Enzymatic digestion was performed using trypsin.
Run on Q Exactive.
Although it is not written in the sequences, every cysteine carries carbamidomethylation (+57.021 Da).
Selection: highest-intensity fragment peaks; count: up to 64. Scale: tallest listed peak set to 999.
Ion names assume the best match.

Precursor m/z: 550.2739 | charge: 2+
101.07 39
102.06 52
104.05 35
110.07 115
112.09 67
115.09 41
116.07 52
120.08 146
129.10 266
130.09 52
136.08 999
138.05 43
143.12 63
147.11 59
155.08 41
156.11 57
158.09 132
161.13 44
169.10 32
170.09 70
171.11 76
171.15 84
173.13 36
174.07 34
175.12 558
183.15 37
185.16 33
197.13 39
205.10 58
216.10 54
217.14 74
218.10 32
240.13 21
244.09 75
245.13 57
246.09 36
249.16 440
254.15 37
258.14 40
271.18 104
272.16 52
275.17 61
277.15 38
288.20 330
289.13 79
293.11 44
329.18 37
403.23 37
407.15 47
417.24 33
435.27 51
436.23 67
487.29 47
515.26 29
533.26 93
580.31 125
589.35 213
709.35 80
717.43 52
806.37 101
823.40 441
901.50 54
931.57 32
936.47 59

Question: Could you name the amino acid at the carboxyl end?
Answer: It is arginine (R).

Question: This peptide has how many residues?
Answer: 8 residues in total.

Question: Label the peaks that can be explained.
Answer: 175.12 [y1+], 288.20 [y2+], 417.24 [y3+], 580.31 [y4+], 709.35 [y5+], 823.40 [y6+], 936.47 [y7+], 277.15 [b2+], 158.09 [y1-NH3+], 271.18 [y2-NH3+], 806.37 [y6-NH3+], 249.16 [a2+], 216.10 [NE-CO internal], 244.09 [NE internal], 293.11 [EY internal], 407.15 [NEY internal], 102.06 [E immonium], 112.09 [R-NH3 immonium], 136.08 [Y immonium]

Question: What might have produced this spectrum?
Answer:
1) YINEYELR | 0.99

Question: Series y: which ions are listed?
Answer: y1, y2, y3, y4, y5, y6 and y7.